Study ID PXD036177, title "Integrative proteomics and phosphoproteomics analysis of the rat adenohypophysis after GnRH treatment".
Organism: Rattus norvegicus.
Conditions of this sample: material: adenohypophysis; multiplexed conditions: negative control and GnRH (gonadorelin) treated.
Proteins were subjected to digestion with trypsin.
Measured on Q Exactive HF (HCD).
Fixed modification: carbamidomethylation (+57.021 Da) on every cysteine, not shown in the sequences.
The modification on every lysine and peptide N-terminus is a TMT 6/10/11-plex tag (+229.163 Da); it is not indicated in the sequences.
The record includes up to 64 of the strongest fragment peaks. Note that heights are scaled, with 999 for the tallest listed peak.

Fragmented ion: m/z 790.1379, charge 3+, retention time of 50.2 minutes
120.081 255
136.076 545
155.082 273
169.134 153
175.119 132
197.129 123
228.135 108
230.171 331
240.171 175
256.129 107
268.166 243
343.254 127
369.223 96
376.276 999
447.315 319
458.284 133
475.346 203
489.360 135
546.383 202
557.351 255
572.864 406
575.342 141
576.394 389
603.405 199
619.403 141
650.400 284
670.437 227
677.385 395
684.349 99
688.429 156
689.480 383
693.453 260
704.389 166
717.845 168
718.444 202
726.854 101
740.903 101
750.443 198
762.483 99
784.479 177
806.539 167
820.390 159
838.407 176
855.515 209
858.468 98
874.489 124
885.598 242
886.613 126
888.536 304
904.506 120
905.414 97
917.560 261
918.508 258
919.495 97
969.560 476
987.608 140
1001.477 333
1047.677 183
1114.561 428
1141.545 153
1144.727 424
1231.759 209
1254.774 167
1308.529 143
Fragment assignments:
- 175.12: y1
- 230.17: tag ion
- 458.28: b2
- 557.35: b3
- 572.86: y10++
- 670.44: b4
- 784.48: b5
- 855.52: b6
- 969.56: b7
- 1047.68: y9
- 1144.73: y10
- 1231.76: y11
Candidates: {"DIVINANPASPPLSLLVLHR": "very strong"}
Mods: only the fixed ones; Molecular formula: C105[13C]4H183N28[15N]O29; Calculated monoisotopic mass: 2367.3841 Da; Precursor error: +3.3 ppm; Matched intensity: 22%; Bonds covered: 10 of 19; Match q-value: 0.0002; Precursor neutral mass: 2367.392 Da; Residues the ladder does not order: D1-I2, P8-A9, P12-H19
Probable second peptide in the scan: ILYMM(ox)DEINNPVLTVK [z=3] - y1 376.28, y2 475.35, y3 576.39, b3 619.40, y4 689.48, b4 750.44, y6 885.60, b7 1141.55